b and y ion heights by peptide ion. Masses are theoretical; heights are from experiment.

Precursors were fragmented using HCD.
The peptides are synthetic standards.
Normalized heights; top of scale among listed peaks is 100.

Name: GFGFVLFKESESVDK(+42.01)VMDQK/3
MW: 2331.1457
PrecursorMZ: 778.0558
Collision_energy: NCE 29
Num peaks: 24
147.1128 44 y1
205.0972 55 b2
262.1186 47 b3
275.1714 42 y2
390.1983 19 y3
409.1870 18 b4
508.2554 10 b5
521.2388 78 y4
620.3073 67 y5
768.4079 11 b7
782.8798 34 y13 2+
790.4128 41 y6
856.4140 52 y14 2+
856.9302 16 b15 2+
905.4397 100 y7
906.4644 13 b16 2+
912.9561 54 y15 2+
962.4902 86 y16 2+
1004.5081 19 y8
1025.5455 12 b9
1036.0244 12 y17 2+
1064.5352 66 y18 2+
1307.6147 32 y11
1436.6573 13 y12

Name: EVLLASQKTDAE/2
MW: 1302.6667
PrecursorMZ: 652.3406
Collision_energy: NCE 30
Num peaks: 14
148.0604 21 y1
219.0975 13 y2
229.1183 72 b2
342.2024 51 b3
455.2864 10 b4
526.3235 7 b5
538.2852 7 y10 2+
563.2672 25 y5
691.3257 12 y6
778.3577 58 y7
849.3948 100 y8
962.4789 46 y9
1075.5630 26 y10
1085.5837 6 b10

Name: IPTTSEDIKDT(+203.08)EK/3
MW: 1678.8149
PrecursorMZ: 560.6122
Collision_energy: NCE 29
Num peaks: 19
147.1128 27 y1
211.1441 73 b2
276.1554 7 y2
312.1918 20 b3
412.2058 7 y5 2+
413.2395 10 b4
468.7478 57 y6 2+
629.3141 10 b6
634.2986 100 y9 2+
684.8224 33 y10 2+
695.3094 17 y4
735.3463 47 y11 2+
744.3410 83 b7
783.8727 77 y12 2+
823.4044 7 y5
857.4251 10 b8
985.5201 3 b9
1100.5470 10 b10
1267.5900 70 y9